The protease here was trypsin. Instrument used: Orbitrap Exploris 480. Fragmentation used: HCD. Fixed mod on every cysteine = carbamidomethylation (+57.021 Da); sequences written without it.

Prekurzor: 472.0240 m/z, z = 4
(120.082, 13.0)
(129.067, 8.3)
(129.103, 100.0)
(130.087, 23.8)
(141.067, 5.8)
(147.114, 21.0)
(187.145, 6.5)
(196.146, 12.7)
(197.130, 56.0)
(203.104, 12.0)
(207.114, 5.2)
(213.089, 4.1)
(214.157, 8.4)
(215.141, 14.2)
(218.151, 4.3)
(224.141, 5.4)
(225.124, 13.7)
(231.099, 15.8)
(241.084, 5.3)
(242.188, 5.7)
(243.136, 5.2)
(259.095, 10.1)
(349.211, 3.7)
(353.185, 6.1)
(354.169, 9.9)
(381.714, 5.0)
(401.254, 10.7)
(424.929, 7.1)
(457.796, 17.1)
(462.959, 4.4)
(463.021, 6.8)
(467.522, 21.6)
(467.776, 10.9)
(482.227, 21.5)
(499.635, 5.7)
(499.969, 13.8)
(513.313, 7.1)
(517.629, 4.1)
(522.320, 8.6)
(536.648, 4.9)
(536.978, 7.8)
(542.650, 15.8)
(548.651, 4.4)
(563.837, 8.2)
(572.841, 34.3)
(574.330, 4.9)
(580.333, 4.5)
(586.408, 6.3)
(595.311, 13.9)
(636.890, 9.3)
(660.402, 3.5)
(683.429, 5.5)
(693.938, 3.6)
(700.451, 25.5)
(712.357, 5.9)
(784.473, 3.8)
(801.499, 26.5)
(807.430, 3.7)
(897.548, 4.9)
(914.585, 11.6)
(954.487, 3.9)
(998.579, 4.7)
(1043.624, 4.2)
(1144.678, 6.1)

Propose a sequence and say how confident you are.
QLEELKTELTNLRVAK
Posterior probability: 0.99

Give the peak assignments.
129.103 y1-H2O; 130.087 y1-NH3; 147.114 y1; 187.145 LT-CO internal; 197.130 LT-H2O internal; 203.104 TE-CO internal; 213.089 TE-H2O internal; 214.157 a2; 215.141 LT internal; 218.151 y2; 224.141 b2-H2O; 225.124 b2-NH3; 231.099 TE internal; 241.084 EE-H2O internal; 242.188 LK internal; 243.136 LE internal; 259.095 EE internal; 353.185 b3-H2O; 354.169 b3-NH3; 401.254 y7 2+; 424.929 y11 3+; 457.796 y8 2+; 467.522 prec-H2O 4+; 467.776 prec-H2O 4+ M+1; 482.227 b4-H2O; 513.313 y9-H2O 2+; 522.320 y9 2+; 548.651 y14 3+; 563.837 y10-H2O 2+; 572.841 y10 2+; 580.333 b15 3+; 586.408 y5; 595.311 b5-H2O; 636.890 y11 2+; 683.429 y6-NH3; 700.451 y6; 784.473 y7-NH3; 801.499 y7; 914.585 y8; 954.487 b8-NH3; 1043.624 y9; 1144.678 y10

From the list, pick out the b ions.
b15.

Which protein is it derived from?
Large ribosomal subunit protein uL29 (LOC113501556, A0A7E5WEG5), residues 20 to 35.

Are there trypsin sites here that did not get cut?
2, located after K6 and R13.

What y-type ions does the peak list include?
y1, y2, y5, y6, y7, y8, y9, y10, y11 and y14.